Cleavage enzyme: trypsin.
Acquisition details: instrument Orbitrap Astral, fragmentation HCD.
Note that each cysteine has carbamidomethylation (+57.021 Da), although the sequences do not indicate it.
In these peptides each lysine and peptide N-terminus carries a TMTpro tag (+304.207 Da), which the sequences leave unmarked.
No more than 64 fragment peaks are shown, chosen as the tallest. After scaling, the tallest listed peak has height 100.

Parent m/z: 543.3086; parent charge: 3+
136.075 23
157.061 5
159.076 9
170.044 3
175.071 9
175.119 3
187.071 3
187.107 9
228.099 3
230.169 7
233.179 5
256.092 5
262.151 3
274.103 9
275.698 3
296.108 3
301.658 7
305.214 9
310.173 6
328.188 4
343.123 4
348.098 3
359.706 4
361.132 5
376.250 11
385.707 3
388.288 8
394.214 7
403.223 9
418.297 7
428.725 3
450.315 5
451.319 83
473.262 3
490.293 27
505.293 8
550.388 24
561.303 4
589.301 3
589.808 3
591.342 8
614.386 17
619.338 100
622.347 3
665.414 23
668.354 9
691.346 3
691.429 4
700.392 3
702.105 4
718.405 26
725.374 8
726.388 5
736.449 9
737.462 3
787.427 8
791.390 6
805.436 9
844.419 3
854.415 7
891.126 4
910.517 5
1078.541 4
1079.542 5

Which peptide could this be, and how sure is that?
#1 ANEVSSADVK - almost certain, 99%

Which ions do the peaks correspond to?
451.319 y(1) | 550.388 y(2) | 275.698 y(2) 2+ | 665.414 y(3) | 736.449 y(4) | 910.517 y(6) | 505.293 y(7) 2+ | 376.250 b(1) | 490.293 b(2) | 619.338 b(3) | 718.405 b(4) | 805.436 b(5) | 1078.541 b(8) | 561.303 y(8)-NH3 2+ | 473.262 b(2)-NH3 | 700.392 b(4)-H2O | 787.427 b(5)-H2O | 591.342 a(3) | 157.061 SS-H2O internal | 159.076 SA internal | 175.071 SS internal | 187.071 AD internal | 187.107 VS internal | 256.092 SAD-H2O internal | 274.103 SAD internal | 361.132 SSAD internal | 305.214 tag ion | 1079.542 b(8) M+1

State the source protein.
Limbic system-associated membrane protein (LSAMP, Q13449), residues 200 to 209.